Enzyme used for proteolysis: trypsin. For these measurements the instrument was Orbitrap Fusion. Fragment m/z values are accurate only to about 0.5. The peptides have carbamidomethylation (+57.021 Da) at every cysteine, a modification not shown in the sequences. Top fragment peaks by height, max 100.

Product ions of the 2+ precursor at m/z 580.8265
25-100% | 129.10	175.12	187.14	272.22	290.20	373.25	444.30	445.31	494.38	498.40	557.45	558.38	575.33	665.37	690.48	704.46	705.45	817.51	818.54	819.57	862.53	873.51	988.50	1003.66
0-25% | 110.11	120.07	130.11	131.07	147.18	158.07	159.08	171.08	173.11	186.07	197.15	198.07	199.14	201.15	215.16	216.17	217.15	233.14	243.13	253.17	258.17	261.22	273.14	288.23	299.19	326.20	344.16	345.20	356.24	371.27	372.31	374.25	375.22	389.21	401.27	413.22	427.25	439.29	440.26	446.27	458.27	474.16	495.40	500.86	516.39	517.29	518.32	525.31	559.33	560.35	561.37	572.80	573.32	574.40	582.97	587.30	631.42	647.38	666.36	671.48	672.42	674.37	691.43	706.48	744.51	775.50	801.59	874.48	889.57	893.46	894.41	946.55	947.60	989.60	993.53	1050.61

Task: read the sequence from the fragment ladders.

The precursor at m/z 580.8265, charge 2+, has a neutral mass of 1159.638 Da.

y-ion series, C-terminus onward, starting at 19.018 (water plus a proton):
y1 175.12: +156.10 = R
y3 373.25: +198.13 = a gap, perhaps P + T, or V + V
y4 444.30: +71.05 = A
y5 557.45: +113.15 = L/I
y6 704.46: +147.01 = F
y7 817.51: +113.05 = L/I
From the last y ion up to MH+: 343.14 = a gap of unknown composition

b fragments, read from the N-terminus, starting with one proton (1.007):
b2 159.08: +158.07 = a gap, perhaps A + S, or G + T
b3 216.17: +57.09 = G
b4 273.14: +56.97 = G
b5 344.16: +71.02 = A

Combined: (158.07 Da)GGALFLA(198.13 Da)R. These steps give only the mass of each gap. Any L could be I.

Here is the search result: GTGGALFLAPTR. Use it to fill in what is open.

Gap 158.07 -> GT (158.069)
Gap 198.13 -> PT (198.100)
The peptide's calculated mass is 1159.635 Da.

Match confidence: 0.99
Peak annotations: 120.07 imm(F), 158.07 y1-NH3, 159.08 b2, 175.12 y1, 198.07 b3-H2O, 216.17 b3, 258.17 y2-H2O, 273.14 b4, 326.20 b5-H2O, 344.16 b5, 356.24 y3-NH3, 373.25 y3, 427.25 y4-NH3, 439.29 b6-H2O, 444.30 y4, 557.45 y5, 704.46 y6, 817.51 y7